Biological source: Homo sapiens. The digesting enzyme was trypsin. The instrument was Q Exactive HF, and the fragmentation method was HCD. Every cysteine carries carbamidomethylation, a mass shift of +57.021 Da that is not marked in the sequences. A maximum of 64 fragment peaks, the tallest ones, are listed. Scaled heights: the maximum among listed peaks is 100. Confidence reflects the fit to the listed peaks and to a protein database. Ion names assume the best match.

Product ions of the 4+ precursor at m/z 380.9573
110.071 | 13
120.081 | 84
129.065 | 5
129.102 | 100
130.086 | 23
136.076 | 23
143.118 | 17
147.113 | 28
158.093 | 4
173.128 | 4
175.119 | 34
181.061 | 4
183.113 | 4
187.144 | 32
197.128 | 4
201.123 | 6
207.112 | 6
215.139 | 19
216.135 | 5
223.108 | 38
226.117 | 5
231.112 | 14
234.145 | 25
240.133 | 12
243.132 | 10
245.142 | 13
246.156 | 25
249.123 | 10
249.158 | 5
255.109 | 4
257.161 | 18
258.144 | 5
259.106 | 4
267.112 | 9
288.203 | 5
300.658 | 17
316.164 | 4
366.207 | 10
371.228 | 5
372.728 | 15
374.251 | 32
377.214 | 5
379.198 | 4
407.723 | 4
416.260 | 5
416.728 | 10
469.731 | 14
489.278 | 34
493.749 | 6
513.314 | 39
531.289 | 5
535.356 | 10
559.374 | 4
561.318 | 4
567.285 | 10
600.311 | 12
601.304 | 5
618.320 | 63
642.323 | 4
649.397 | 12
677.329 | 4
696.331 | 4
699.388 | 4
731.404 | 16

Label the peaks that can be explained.
175.119 (y1 +R); 246.156 (y2 +A); 374.251 (y3 +K); 489.278 (y4 +D); 245.142 (y4++); 618.320 (y5 +E); 731.404 (y6 +L); 366.207 (y6++); 416.728 (y7++ +T); 371.228 (b3 +LKE); 158.093 (y1-NH3); 600.311 (y5-H2O); 300.658 (y5-H2O++); 407.723 (y7-H2O++); 493.749 (y9-NH3++); 567.285 (y10-NH3++); 120.081 (immonium F)

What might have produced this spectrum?
LKEFGNTLEDKAR - 99%

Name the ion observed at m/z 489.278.
mz=489.278; ion=y4; description=the last 4 residues (DKAR), charge 1+

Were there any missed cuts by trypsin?
Count: 2. Location: after K2 and K11.

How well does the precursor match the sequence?
Calculated m/z 380.9571 implies an error of +0.4 ppm.

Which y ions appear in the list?
y1, y2, y3, y4, y5, y6 and y7.